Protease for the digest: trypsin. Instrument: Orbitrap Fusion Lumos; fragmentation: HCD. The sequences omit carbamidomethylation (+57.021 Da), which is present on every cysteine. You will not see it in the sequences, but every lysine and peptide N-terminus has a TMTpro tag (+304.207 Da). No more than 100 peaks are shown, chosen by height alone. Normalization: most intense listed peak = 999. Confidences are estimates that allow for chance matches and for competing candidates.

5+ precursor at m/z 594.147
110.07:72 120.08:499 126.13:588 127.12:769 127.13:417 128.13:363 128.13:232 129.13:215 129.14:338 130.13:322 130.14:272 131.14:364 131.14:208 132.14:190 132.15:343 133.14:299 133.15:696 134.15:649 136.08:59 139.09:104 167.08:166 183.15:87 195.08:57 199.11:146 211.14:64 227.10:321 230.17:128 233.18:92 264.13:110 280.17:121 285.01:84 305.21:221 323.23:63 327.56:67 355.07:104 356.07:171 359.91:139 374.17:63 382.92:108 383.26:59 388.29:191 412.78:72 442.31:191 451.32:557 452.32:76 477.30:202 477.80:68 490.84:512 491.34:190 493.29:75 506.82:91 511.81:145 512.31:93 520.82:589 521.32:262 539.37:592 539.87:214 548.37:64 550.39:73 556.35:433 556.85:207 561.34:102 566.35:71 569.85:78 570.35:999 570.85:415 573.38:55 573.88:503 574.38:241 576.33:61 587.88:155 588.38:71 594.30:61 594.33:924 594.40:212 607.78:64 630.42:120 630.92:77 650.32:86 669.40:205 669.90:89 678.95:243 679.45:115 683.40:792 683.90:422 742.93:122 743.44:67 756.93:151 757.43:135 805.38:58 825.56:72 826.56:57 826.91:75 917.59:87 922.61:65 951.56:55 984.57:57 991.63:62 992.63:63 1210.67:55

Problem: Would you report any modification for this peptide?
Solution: Yes, record phosphorylation on S11.

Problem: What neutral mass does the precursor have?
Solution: 2965.699 Da, which is the difference m/z − 1.00728 multiplied by 5.

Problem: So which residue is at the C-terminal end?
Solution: That is lysine (K).

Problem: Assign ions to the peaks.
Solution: {"451.32": "y1 +K", "442.31": "y2²⁺ +K", "490.84": "y3²⁺ +P", "327.56": "y3³⁺", "539.37": "y4²⁺ +P", "359.91": "y4³⁺", "412.78": "b2²⁺ +SK", "477.30": "b3²⁺ +E", "520.82": "b4²⁺ +S", "570.35": "b5²⁺ +V", "683.40": "b7²⁺ +PE", "756.93": "b8²⁺ +F", "573.88": "y5-H3PO4²⁺", "630.42": "y6-H3PO4²⁺", "678.95": "y7-H3PO4²⁺", "511.81": "b4-H2O²⁺", "561.34": "b5-H2O²⁺", "183.15": "internal PL-CO", "199.11": "internal PE-CO", "211.14": "internal PL", "227.10": "internal PE", "374.17": "internal PEF", "120.08": "Imm-F", "305.21": "cleaved tag", "126.13": "reporter", "127.12": "reporter", "127.13": "reporter", "128.13": "reporter", "128.13": "reporter", "129.13": "reporter", "129.14": "reporter", "130.13": "reporter", "130.14": "reporter", "131.14": "reporter", "131.14": "reporter", "132.14": "reporter", "132.15": "reporter", "133.14": "reporter", "133.15": "reporter", "134.15": "reporter", "452.32": "y1 M+1", "477.80": "b3²⁺ M+1", "491.34": "y3²⁺ M+1", "512.31": "b4-H2O²⁺ M+1", "521.32": "b4²⁺ M+1", "539.87": "y4²⁺ M+1", "570.85": "b5²⁺ M+1", "574.38": "y5-H3PO4²⁺ M+1", "630.92": "y6-H3PO4²⁺ M+1", "679.45": "y7-H3PO4²⁺ M+1", "683.90": "b7²⁺ M+1", "757.43": "b8²⁺ M+1"}

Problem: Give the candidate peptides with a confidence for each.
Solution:
1. SKESVPEFPLS[Phospho]PPKK (0.99)

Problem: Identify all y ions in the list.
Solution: y1, y2, y3 and y4.

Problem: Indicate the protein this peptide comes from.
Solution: Stathmin (STMN1, P16949), residues 28 to 42.

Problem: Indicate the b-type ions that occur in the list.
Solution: b2, b3, b4, b5, b7 and b8.